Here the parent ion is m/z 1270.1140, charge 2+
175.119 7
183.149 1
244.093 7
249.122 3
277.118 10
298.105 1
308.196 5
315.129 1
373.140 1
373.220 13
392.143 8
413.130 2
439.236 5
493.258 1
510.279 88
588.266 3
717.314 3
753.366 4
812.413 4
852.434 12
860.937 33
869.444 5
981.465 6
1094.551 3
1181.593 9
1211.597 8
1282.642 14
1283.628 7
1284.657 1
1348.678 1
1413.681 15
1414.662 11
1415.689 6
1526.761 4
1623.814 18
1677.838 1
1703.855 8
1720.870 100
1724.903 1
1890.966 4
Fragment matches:
m/z 175.119: y1 +R
m/z 373.220: y3 +PT
m/z 510.279: y4 +H
m/z 753.366: y6 +QD
m/z 852.434: y7 +V
m/z 1094.551: y9 +LE
m/z 1181.593: y10 +S
m/z 1282.642: y11 +T
m/z 1413.681: y12 +M
m/z 1526.761: y13 +I
m/z 1623.814: y14 +P
m/z 812.413: y14 2+
m/z 1720.870: y15 +P
m/z 860.937: y15 2+
m/z 1890.966: y17 +GL
m/z 277.118: b2 +FE
m/z 392.143: b3 +D
m/z 1703.855: y15-NH3
m/z 249.122: a2
m/z 244.093: DQ internal
m/z 308.196: LPP internal
m/z 315.129: QEG internal
m/z 439.236: PPIM internal
Suggested sequence: FEDQEGLPPIMTSLEVQDHPTR
Confidence in the match: 0.99
Formula: C110H171N29O38S; Calculated monoisotopic mass: 2538.2061 Da; Mass error: +2.9 ppm; Explained intensity: 86%; Bonds covered: 15 of 21; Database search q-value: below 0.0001; Precursor neutral mass: 2538.213 Da

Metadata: The biological material was derived from Arabidopsis thaliana. Sample conditions: strain: Col-0; material: roots; treatment: naphthyl acetic acid; dose: 5 µM; time: 3 days after treatment (17 days growth); medium: 0.3x Murashige and Skoog, 1% sucrose, liquid; extract: anti-GFP co-immunoprecipitation of crosslinked microsomes. enzyme=trypsin. Data acquired on Q Exactive.